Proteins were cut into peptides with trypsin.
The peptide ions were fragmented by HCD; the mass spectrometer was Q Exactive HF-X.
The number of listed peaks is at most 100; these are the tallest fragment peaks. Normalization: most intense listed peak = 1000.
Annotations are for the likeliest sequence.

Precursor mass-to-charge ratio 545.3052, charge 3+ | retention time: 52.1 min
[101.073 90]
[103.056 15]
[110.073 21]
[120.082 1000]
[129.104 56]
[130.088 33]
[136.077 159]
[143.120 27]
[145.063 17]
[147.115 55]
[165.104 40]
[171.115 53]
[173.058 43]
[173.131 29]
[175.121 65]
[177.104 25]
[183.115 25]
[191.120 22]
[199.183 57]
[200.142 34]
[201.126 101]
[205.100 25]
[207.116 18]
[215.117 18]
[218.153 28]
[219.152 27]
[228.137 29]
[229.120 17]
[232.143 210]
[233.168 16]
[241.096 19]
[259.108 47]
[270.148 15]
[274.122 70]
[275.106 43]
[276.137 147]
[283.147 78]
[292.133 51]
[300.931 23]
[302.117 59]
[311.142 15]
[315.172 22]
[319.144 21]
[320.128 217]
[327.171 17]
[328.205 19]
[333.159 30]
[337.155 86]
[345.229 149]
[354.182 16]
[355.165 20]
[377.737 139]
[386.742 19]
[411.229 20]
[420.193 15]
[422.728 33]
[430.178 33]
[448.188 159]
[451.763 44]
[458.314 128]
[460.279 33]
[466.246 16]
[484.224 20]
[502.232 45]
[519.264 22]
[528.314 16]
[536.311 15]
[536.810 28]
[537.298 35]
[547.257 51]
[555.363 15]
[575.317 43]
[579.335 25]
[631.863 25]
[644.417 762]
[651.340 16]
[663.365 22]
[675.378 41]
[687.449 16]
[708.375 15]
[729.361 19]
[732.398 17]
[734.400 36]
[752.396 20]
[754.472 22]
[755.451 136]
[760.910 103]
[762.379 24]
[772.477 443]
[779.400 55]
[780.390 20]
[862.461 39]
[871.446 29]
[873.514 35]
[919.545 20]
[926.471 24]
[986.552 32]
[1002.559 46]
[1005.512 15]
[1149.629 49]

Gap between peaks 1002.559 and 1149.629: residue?
The residue matching the gap of 147.070 is phenylalanine (F), residue mass 147.068.

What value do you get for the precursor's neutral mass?
1632.894 Da [(m/z − 1.00728) × 3].

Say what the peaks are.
{"147.115": "y1", "218.153": "y2", "460.279": "y4", "687.449": "y6", "873.514": "y8", "1002.559": "y9", "1149.629": "y10", "575.317": "y10²⁺", "631.863": "y11²⁺", "675.378": "y12²⁺", "732.398": "y13²⁺", "760.910": "y14²⁺", "171.115": "b2", "129.104": "y1-H2O", "130.088": "y1-NH3", "200.142": "y2-H2O", "201.126": "y2-NH3", "752.396": "y14-NH3²⁺", "354.182": "b4-H2O", "355.165": "b4-NH3", "143.120": "a2", "241.096": "internal GNS-H2O", "259.108": "internal GNS", "315.172": "internal NSL", "120.082": "immonium F"}

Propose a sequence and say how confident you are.
IGNSLFEADKVELAK [confident, 99%]
Probably mixed in: DGFQVSLIGR/2 at m/z 546.30, with b2 173.058, y1 175.121, y2 232.143, b3 320.128, y3 345.229, b4 448.188, y4 458.314, b5 547.257, y6 644.417, y7 772.477, y8 919.545